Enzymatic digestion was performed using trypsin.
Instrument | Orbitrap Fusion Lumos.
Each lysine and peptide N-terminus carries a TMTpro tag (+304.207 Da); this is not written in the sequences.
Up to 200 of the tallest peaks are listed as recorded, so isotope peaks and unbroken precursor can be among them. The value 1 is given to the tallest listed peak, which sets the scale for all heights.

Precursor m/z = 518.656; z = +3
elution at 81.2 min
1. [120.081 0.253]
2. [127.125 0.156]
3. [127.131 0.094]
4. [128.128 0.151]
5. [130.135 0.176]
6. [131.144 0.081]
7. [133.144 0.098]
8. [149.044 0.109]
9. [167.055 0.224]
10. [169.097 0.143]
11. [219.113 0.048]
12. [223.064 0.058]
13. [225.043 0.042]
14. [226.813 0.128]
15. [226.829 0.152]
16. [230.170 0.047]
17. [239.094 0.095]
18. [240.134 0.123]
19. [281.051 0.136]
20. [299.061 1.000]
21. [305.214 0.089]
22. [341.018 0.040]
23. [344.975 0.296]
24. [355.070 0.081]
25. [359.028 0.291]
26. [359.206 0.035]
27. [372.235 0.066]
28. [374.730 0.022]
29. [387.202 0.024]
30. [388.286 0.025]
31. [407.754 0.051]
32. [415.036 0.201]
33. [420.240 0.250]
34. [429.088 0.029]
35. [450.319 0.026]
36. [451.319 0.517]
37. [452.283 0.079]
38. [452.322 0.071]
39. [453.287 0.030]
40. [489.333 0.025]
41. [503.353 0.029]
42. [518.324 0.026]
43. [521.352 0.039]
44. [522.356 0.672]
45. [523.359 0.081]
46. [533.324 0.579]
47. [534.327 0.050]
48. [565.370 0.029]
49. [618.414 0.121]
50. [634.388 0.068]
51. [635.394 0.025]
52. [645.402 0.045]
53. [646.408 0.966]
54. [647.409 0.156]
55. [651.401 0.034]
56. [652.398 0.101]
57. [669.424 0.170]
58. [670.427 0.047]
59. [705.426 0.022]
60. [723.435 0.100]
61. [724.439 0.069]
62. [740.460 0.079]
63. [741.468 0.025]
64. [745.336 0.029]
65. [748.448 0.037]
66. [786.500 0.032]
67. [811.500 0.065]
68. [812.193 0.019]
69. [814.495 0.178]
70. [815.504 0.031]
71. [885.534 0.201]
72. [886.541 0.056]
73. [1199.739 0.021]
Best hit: N[Deamidated]LLPAAFAK
Estimated probability: 99%
Mods: deamidation on N1
Theoretical neutral mass: 1552.9474 Da
Order taken from the database: none
Peak identities: 120.081 [immonium F], 127.125 [reporter ion], 127.131 [reporter ion], 128.128 [reporter ion], 130.135 [reporter ion], 131.144 [reporter ion], 133.144 [reporter ion], 169.097 [internal PA], 219.113 [internal AF], 240.134 [internal PAA], 305.214 [intact tag], 387.202 [internal PAAF], 420.240 [b1], 451.319 [y1], 452.322 [y1 isotope], 522.356 [y2], 523.359 [y2 isotope], 533.324 [b2], 534.327 [b2 isotope], 618.414 [a3], 646.408 [b3], 647.409 [b3 isotope], 652.398 [y3-17], 669.424 [y3], 670.427 [y3 isotope], 723.435 [y4-17], 724.439 [y4-17 isotope], 740.460 [y4], 741.468 [y4 isotope], 786.500 [a5], 811.500 [y5], 814.495 [b5], 815.504 [b5 isotope], 885.534 [b6], 886.541 [b6 isotope]